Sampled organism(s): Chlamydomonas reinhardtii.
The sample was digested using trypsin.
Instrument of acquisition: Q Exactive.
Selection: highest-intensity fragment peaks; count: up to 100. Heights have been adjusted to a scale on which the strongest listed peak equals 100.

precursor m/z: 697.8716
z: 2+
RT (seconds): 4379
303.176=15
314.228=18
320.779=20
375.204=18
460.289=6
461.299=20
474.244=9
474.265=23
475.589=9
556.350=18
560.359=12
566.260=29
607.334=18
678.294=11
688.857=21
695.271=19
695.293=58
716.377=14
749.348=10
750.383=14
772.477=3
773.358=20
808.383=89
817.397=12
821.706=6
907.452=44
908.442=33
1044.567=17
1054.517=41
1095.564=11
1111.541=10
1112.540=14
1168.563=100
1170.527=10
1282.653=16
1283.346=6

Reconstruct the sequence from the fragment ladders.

The precursor appears at m/z 697.8716 with charge 2+; its neutral mass is 1393.729 Da.

The y ions, taken from the C-terminus, build up from water plus a proton (19.018):
y? 566.260: +547.242 = a gap, not read here
y? 695.293: +129.033 = E
y? 808.383: +113.090 = L/I
y? 907.452: +99.069 = V
y? 1054.517: +147.065 = F
y? 1111.541: +57.024 = G
y? 1168.563: +57.022 = G
From the last y ion up to MH+: 226.17 = tentatively L/I + L/I

The steps fix <226.17>GGFVLE<547.242>, where a mass stands for residues that they leave open. Leu and Ile weigh the same, so both are written L.

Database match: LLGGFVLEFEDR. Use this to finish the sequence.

Gap 226.17 -> LL (226.168)
Gap 547.242 -> FEDR (547.239)
The whole peptide comes to 1393.724 Da, against 1393.729 measured.

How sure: 99%
Fragment matches:
m/z 566.26: y4
m/z 695.29: y5
m/z 808.38: y6
m/z 907.45: y7
m/z 1054.52: y8
m/z 1111.54: y9
m/z 1168.56: y10
m/z 688.86: parent-H2O²⁺
m/z 375.20: int LGGF
m/z 1112.54: y9+i